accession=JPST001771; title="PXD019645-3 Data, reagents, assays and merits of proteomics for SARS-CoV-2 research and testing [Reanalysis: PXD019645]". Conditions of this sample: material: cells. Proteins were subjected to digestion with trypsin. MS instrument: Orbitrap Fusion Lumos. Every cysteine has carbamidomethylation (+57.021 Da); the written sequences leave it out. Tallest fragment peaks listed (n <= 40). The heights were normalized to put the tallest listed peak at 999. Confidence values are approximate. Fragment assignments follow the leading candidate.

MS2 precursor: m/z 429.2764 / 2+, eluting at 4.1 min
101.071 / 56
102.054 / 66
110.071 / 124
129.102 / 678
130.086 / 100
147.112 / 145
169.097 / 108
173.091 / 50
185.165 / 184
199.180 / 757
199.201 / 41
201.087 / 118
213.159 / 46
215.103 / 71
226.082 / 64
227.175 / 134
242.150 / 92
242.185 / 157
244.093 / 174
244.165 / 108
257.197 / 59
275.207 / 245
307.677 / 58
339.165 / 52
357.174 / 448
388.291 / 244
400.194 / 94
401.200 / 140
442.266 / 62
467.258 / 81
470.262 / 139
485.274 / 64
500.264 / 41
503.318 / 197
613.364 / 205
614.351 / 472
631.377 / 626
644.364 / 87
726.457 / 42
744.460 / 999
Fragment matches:
| m/z | ion |
|---|---|
| 147.112 | y1 |
| 275.207 | y2 |
| 388.291 | y3 |
| 503.318 | y4 |
| 631.377 | y5 |
| 744.460 | y6 |
| 227.175 | b2 |
| 470.262 | b4 |
| 129.102 | y1-H2O |
| 130.086 | y1-NH3 |
| 257.197 | y2-H2O |
| 613.364 | y5-H2O |
| 614.351 | y5-NH3 |
| 307.677 | y5-NH3++ |
| 199.180 | a2 |
| 442.266 | a4 |
| 242.150 | int. IQ |
| 242.185 | int. LK |
| 244.093 | int. QD |
| 357.174 | int. IQD |
| 485.274 | int. QDLK |
| 101.071 | imm(Q) |
Sequence: IIQDLKK - 55%; ILQDLKK - 20%; LLQDLKK - 20%
Precursor neutral mass: 856.538 Da